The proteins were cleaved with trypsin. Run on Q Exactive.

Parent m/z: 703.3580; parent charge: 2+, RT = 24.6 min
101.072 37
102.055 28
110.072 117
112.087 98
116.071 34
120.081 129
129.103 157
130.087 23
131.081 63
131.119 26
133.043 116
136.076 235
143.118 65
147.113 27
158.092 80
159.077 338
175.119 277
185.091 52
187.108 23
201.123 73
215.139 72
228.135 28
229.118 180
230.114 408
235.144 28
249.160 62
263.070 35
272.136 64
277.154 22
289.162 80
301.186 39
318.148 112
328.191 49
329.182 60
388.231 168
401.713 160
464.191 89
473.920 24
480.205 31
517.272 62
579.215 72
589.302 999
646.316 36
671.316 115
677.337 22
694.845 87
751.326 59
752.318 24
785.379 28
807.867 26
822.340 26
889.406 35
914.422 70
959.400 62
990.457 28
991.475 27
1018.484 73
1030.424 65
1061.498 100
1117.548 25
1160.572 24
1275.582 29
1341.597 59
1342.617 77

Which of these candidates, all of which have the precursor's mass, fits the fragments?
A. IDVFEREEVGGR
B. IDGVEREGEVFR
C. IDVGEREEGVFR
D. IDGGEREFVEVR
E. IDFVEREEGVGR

A, sequence IDVFEREEVGGR. A count of matched b and y ions gives 11 for A, 3 for B, 4 for C, 3 for D and 8 for E.

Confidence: almost certain, 99%
Identified fragments:
immonium E 102.055
immonium R-NH3 112.087
immonium F 120.081
y1-NH3 158.092
y1 175.119
a2 201.123
b2 229.118
y3-NH3 272.136
y3 289.162
b3 328.191
y4 388.231
y7(2+) 401.713
y5 517.272
y10(2+) 589.302
y6 646.316
p-NH3(2+) 694.845
b8 1018.484
y9-NH3 1061.498
b9 1117.548
y10-NH3 1160.572